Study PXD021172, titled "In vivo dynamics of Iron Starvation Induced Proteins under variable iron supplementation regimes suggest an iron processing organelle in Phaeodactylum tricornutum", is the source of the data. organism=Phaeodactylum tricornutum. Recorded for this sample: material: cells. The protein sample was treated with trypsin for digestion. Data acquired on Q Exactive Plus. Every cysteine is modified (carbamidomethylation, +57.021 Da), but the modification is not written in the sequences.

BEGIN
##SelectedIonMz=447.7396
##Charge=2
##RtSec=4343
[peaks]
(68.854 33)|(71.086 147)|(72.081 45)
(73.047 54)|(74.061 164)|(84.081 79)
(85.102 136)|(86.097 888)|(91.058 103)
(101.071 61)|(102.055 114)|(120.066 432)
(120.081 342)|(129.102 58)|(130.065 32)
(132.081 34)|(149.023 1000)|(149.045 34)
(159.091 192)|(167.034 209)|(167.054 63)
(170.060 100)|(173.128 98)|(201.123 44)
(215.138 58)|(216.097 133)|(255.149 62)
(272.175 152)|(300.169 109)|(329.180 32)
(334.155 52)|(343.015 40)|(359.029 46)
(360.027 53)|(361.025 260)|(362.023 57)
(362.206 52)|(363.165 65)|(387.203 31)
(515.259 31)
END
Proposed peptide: WLSQFLT
Confidence in the match: 0.98
Modifications: none
Formula: C44H63N9O11
Monoisotopic mass: 893.4647 Da
Mass error: -0.1 ppm
Intensity explained: 53%
Precursor neutral mass: 893.465 Da
Order taken from the database: W1-L2, F5-L6
Peak annotations: imm T 74.06 | imm L/I 86.10 | imm Q 101.07 | y1-18 102.06 | y1 120.07 | imm F 120.08 | imm W 159.09 | internal-LS-28 173.13 | internal-LS 201.12 | y2-18 215.14 | internal-SQ 216.10 | a2 272.18 | b2 300.17 | internal-LSQ 329.18 | y3-18 362.21 | internal-SQF 363.17 | b3 387.20 | b4 515.26